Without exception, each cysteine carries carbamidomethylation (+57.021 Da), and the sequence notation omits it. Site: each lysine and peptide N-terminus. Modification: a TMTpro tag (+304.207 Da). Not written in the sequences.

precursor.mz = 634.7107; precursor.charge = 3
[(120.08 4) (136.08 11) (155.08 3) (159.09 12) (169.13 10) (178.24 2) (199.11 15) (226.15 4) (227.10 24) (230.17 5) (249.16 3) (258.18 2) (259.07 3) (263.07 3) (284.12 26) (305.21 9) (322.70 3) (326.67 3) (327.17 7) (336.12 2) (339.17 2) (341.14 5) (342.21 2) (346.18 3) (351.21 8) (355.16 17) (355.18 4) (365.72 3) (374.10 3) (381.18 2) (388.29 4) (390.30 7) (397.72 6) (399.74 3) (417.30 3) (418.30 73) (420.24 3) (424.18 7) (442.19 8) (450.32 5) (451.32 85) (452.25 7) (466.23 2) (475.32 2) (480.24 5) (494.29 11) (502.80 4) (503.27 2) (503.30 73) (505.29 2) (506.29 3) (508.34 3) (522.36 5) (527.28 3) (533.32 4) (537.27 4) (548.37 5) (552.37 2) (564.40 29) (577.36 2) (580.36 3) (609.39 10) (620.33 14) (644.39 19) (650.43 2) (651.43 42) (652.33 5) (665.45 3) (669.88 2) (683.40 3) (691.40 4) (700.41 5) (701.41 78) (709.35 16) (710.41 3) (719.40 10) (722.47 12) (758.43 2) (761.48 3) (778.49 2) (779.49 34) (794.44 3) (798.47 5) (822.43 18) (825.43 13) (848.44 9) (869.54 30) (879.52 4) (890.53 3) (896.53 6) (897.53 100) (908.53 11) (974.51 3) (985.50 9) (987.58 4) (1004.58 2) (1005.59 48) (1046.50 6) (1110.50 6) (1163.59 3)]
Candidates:
1) LPEGPVPEGASLK [almost certain]
Modified residues: only the fixed ones
Chemical formula: C74[13C]14H146N16[15N]4O25
Theoretical neutral mass: 1901.1119 Da
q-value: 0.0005
Protein's organism: Homo sapiens
Neutral mass: 1901.110 Da
Order not shown by the fragments: P2-E3
Ions assigned: {"451.32": "y(1)", "564.40": "y(2)", "651.43": "y(3)", "722.47": "y(4)", "779.49": "y(5)", "908.53": "y(6)", "1005.59": "y(7)", "503.30": "y(7)++", "418.30": "b(1)", "644.39": "b(3)", "701.41": "b(4)", "798.47": "b(5)", "897.53": "b(6)", "761.48": "y(5)-H2O", "890.53": "y(6)-H2O", "987.58": "y(7)-H2O", "494.29": "y(7)-H2O++", "683.40": "b(4)-H2O", "879.52": "b(6)-H2O", "390.30": "a(1)", "869.54": "a(6)", "155.08": "internal GP", "199.11": "internal PE-CO", "227.10": "internal PE", "284.12": "internal PEG", "355.16": "internal PEGA", "381.18": "internal PEGP", "442.19": "internal PEGAS", "480.24": "internal PEGPV", "305.21": "intact tag"}

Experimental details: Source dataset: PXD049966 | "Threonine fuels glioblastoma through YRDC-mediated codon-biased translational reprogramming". The sample comes from Homo sapiens. Sample conditions: strain: GSC456; material: glioblastoma stem cells; health: glioblastoma; fraction: 04. Cleaved with trypsin. Acquired on Orbitrap Fusion Lumos with HCD.